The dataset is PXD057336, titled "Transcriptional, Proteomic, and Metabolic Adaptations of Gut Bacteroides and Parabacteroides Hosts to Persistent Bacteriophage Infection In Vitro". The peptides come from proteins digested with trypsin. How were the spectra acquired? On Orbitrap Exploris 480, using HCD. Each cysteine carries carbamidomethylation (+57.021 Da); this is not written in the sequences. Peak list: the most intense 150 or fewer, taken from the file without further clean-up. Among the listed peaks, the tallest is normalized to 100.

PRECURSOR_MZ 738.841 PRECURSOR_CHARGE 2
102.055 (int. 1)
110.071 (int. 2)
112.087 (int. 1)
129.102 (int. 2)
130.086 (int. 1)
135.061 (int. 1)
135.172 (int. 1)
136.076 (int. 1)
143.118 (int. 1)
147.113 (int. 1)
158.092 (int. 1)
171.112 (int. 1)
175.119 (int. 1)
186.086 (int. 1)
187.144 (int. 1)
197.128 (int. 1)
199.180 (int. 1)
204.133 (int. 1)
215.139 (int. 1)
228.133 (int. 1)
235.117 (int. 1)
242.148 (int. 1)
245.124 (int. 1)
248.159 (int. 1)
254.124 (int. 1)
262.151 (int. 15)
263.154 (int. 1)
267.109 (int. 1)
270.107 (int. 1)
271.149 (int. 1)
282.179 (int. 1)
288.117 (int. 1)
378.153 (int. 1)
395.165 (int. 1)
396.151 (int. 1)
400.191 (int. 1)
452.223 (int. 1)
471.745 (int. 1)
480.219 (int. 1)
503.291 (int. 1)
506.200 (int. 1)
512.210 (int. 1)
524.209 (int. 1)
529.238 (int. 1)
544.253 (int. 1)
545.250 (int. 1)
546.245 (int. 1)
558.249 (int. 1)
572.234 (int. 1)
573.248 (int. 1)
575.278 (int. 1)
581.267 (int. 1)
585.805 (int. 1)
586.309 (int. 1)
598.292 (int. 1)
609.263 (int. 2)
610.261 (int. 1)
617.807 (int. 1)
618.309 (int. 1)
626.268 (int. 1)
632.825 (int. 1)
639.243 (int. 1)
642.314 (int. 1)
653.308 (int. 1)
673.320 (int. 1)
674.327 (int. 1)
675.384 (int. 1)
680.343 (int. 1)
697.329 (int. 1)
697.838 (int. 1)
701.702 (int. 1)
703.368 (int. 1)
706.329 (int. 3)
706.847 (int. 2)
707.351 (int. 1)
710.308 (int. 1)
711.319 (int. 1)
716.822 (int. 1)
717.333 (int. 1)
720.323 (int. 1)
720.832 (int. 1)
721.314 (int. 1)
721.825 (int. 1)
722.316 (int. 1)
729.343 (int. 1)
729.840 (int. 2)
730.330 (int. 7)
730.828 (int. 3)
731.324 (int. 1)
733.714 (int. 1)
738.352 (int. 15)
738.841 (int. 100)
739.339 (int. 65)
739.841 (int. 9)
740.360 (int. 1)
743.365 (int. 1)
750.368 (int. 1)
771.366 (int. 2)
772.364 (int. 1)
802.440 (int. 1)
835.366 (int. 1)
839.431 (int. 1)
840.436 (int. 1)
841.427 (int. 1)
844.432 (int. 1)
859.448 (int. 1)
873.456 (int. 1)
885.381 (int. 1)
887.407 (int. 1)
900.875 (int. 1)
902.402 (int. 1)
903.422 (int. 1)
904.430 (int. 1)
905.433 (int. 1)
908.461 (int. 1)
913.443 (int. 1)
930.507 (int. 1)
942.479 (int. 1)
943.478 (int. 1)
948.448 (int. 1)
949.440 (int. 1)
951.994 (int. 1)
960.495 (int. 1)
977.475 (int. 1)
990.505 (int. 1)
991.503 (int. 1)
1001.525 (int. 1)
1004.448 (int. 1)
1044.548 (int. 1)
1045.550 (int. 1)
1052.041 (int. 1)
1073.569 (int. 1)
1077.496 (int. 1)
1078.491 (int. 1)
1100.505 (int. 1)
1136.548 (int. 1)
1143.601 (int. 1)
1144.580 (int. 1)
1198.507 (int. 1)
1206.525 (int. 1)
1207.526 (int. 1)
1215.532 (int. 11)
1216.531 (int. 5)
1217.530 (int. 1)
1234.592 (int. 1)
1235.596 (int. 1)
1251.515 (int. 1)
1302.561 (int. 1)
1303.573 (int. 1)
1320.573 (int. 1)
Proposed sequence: NREEIEMPTDSR (prob. 99%)
Modified residues: none
Formula: C58H97N19O24S
Calculated monoisotopic mass: 1475.6675 Da
Matched intensity: 77%
Bonds covered: 9 of 11
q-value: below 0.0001
Neutral mass: 1475.667 Da
Stretches of unproven order: N1-R2, P8-T9
Ion assignments:
102.055 Imm-E
112.087 Imm-R-NH3
158.092 y1-NH3+
175.119 y1+
245.124 y2-NH3+
254.124 b2-NH3+
262.151 y2+
263.154 y2+ isotope
271.149 b2+
400.191 b3+
512.210 b4-NH3+
529.238 b4+
558.249 y5-NH3+
575.278 y5+
642.314 b5+
706.329 y6+
729.840 precursor-H2O++
730.330 precursor-NH3++
730.828 precursor-NH3++ isotope
731.324 precursor-NH3++ 2nd isotope
738.841 precursor++
739.339 precursor++ isotope
739.841 precursor++ 2nd isotope
743.365 a6+
771.366 b6+
772.364 b6+ isotope
835.366 y7+
885.381 b7-NH3+
902.402 b7+
948.448 y8+
1077.496 y9+
1078.491 y9+ isotope
1100.505 b9+
1198.507 b10-NH3+
1206.525 y10+
1207.526 y10+ isotope
1215.532 b10+
1216.531 b10+ isotope
1217.530 b10+ 2nd isotope
1302.561 b11+
1303.573 b11+ isotope
Further peaks fit a co-eluting peptide: ITVSKDNTTIVNGAGDKQNIK (3+, m/z 739.40): y1+ 147.113, b2+ 215.139, y7+ 802.440, b8+ 859.448, b9+ 960.495, y10+ 1044.548